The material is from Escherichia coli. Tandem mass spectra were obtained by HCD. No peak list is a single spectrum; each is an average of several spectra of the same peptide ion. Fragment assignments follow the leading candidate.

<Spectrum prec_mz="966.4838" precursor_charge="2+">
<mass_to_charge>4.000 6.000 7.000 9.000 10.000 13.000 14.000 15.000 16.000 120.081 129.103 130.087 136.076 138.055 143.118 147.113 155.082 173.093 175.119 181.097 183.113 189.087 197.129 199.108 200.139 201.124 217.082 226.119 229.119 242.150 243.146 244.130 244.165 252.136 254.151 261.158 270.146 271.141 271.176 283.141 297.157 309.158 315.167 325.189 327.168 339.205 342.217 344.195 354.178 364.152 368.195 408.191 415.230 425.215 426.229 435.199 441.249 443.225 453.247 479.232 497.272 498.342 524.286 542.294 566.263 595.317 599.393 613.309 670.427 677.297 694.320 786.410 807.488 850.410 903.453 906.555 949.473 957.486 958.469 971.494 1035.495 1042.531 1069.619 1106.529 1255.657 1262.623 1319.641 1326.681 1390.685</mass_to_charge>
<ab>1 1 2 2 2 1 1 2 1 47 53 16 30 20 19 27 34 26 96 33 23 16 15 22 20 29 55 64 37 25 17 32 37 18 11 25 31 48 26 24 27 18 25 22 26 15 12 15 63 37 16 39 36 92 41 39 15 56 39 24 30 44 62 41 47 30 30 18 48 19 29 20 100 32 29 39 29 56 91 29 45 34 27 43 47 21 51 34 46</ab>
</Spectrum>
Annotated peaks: y(1) = 147.113, y(2) = 261.158, y(3) = 408.191, y(4) = 479.232, y(5) = 566.263, y(6) = 694.320, y(8) = 850.410, y(10) = 1035.495, y(11) = 1106.529, y(13) = 1262.623, y(14) = 1319.641, y(15) = 1390.685, b(2) = 173.093, b(3) = 244.130, b(4) = 315.167, b(6) = 443.225, b(7) = 542.294, y(1)-H2O = 129.103, y(1)-NH3 = 130.087, y(2)-H2O = 243.146, y(3)-CH4SO = 344.195, y(6)-NH3 = 677.297, y(8)-CH4SO = 786.410, y(10)-CH4SO = 971.494, y(11)-CH4SO = 1042.531, y(14)-CH4SO = 1255.657, y(15)-CH4SO = 1326.681, b(2)-H2O = 155.082, b(3)-H2O = 226.119, b(4)-H2O = 297.157, b(5)-H2O = 354.178, b(6)-H2O = 425.215, b(7)-H2O = 524.286, b(8)-H2O = 595.317, a(6) = 415.230, prec-H2O++ = 957.486, internal AVA = 242.150, internal AAGA = 271.141
Leading candidate: ATAAGAVAGGVAGQGVQSAM[+15.9949]NK
Estimated confidence: 99%
Close rivals: nothing close
Intensity explained: 51%; Backbone bonds with an ion: 16 of 21; Residues whose order the peaks leave open: A1-T2, G5-A6, G10-V11, G13-Q14, G15-V16